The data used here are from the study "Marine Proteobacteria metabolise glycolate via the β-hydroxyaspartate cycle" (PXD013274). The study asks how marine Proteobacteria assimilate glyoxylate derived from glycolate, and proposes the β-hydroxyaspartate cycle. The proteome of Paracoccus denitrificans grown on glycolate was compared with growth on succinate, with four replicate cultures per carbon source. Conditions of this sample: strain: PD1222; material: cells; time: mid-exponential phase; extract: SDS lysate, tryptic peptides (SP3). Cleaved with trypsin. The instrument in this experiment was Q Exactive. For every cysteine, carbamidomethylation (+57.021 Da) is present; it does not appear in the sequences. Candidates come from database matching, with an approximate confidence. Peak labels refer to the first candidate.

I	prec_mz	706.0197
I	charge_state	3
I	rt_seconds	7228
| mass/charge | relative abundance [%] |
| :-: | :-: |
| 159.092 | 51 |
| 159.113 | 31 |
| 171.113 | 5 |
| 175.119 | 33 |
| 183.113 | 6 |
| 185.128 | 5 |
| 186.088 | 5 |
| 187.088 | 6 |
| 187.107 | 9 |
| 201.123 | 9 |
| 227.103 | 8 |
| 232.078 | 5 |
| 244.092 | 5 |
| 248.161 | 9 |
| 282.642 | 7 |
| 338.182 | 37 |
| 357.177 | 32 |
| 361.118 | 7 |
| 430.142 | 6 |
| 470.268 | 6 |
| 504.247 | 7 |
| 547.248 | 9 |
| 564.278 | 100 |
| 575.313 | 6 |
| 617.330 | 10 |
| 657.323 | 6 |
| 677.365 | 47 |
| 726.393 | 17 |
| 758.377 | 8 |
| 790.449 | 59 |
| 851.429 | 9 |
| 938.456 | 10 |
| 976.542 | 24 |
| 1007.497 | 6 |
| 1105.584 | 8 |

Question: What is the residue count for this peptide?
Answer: Residues: 17.

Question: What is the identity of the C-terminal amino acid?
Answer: Arginine, R.

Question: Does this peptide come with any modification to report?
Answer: No modification to report.

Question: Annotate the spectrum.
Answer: 564.28 y4; 790.45 y6; 677.37 y5; 338.18 y2; 175.12 y1; 357.18 b3; 159.11 SV-CO internal; 976.54 y8; 617.33 b5; 201.12 a2; 547.25 y4-NH3; 187.11 SV internal; 1105.58 y9; 227.10 PE internal; 504.25 DQIF internal; 282.64 y4++; 361.12 CAE internal; 470.27 b4; 244.09 DQ internal

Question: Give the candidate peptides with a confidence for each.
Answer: LDQIFYCAESVLLPEYR (confidence 99%)